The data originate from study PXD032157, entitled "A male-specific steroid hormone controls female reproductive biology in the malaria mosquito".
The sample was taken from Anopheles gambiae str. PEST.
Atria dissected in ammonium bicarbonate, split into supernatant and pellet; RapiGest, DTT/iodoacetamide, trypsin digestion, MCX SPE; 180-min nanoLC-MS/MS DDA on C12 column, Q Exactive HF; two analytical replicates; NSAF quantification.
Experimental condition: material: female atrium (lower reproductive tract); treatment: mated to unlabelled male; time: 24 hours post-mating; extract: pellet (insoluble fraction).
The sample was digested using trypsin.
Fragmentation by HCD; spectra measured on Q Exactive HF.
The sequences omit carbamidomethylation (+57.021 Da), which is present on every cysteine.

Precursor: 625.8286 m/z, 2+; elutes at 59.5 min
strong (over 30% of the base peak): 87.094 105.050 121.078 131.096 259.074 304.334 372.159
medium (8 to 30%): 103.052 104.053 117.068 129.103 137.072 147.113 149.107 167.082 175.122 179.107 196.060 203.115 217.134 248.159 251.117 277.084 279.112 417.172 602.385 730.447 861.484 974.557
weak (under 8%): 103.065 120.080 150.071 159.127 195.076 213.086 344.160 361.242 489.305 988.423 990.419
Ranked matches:
  EM[Oxidation]LMQLQLTK (prob. 99%)
Modifications: oxidation on M2
Chemical formula: C53H95N13O17S2
Calculated mass: 1249.6410 Da
Error: +1.3 ppm
Explained intensity: 30%
Bond coverage: 8 of 9
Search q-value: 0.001
Protein's organism: Anopheles gambiae
Neutral mass: 1249.643 Da
Stretches of unproven order: E1-M2
Fragment ions:
| m/z | ion |
|---|---|
| 147.113 | y1 |
| 248.159 | y2 |
| 361.242 | y3 |
| 489.305 | y4 |
| 602.385 | y5 |
| 730.447 | y6 |
| 861.484 | y7 |
| 974.557 | y8 |
| 277.084 | b2 |
| 129.103 | y1-H2O |
| 213.086 | b2-CH4SO |
| 259.074 | b2-H2O |
| 372.159 | b3-H2O |
| 104.053 | immonium M |